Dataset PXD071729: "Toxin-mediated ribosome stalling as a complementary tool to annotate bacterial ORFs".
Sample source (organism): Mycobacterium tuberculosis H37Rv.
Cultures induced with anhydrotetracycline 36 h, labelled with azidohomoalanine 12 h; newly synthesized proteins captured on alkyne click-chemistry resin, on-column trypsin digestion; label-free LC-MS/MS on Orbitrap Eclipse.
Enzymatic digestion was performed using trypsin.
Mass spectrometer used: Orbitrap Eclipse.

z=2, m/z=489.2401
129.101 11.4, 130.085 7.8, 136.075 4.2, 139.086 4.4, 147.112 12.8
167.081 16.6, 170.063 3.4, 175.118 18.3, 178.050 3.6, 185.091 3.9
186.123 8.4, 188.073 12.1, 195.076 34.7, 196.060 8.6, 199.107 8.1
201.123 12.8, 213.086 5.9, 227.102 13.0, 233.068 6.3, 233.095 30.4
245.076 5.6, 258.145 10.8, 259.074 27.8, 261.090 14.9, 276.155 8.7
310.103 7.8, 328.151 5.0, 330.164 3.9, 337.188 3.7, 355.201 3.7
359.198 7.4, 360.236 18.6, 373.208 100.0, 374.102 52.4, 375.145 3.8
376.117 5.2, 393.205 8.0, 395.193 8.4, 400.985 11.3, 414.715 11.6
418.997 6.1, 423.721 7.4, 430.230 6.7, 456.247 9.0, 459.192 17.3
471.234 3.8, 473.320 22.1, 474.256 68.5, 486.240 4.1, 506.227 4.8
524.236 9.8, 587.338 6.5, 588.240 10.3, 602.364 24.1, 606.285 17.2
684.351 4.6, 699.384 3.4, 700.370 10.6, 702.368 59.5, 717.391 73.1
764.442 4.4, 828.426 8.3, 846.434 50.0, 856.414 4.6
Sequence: MEDELGKR (prob. 99%)
Chemical formula: C39H68N12O15S
Calculated mass: 976.4648 Da
Error: +0.9 ppm
Explained intensity: 31%
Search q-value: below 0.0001
Protein's organism: Mycobacterium tuberculosis
Observed mass: 976.466 Da
Peaks accounted for:
129.101 11.4 <unassigned>, 130.085 7.8 <unassigned>, 136.075 4.2 <unassigned>, 139.086 4.4 <unassigned>, 147.112 12.8 <unassigned>
167.081 16.6 <unassigned>, 170.063 3.4 <unassigned>, 175.118 18.3 <y1>, 178.050 3.6 <unassigned>, 185.091 3.9 <unassigned>
186.123 8.4 <unassigned>, 188.073 12.1 <unassigned>, 195.076 34.7 <unassigned>, 196.060 8.6 <unassigned>, 199.107 8.1 <unassigned>
201.123 12.8 <unassigned>, 213.086 5.9 <unassigned>, 227.102 13.0 <unassigned>, 233.068 6.3 <unassigned>, 233.095 30.4 <a2>
245.076 5.6 <unassigned>, 258.145 10.8 <unassigned>, 259.074 27.8 <unassigned>, 261.090 14.9 <b2>, 276.155 8.7 <unassigned>
310.103 7.8 <unassigned>, 328.151 5.0 <unassigned>, 330.164 3.9 <unassigned>, 337.188 3.7 <unassigned>, 355.201 3.7 <unassigned>
359.198 7.4 <y6 2+>, 360.236 18.6 <y3>, 373.208 100.0 <unassigned>, 374.102 52.4 <unassigned>, 375.145 3.8 <unassigned>
376.117 5.2 <b3>, 393.205 8.0 <unassigned>, 395.193 8.4 <unassigned>, 400.985 11.3 <unassigned>, 414.715 11.6 <y7-H2O 2+>
418.997 6.1 <unassigned>, 423.721 7.4 <y7 2+>, 430.230 6.7 <unassigned>, 456.247 9.0 <unassigned>, 459.192 17.3 <unassigned>
471.234 3.8 <unassigned>, 473.320 22.1 <y4>, 474.256 68.5 <unassigned>, 486.240 4.1 <unassigned>, 506.227 4.8 <unassigned>
524.236 9.8 <unassigned>, 587.338 6.5 <unassigned>, 588.240 10.3 <unassigned>, 602.364 24.1 <y5>, 606.285 17.2 <unassigned>
684.351 4.6 <unassigned>, 699.384 3.4 <y6-H2O>, 700.370 10.6 <y6-NH3>, 702.368 59.5 <unassigned>, 717.391 73.1 <y6>
764.442 4.4 <unassigned>, 828.426 8.3 <y7-H2O>, 846.434 50.0 <y7>, 856.414 4.6 <unassigned>
Probable second peptide in the scan: EM(ox)DITPEK, charge 2, m/z 489.73; its peaks: 147.112 y1, 276.155 y2, 373.208 y3, 474.256 y4, 587.338 y5, 702.368 y6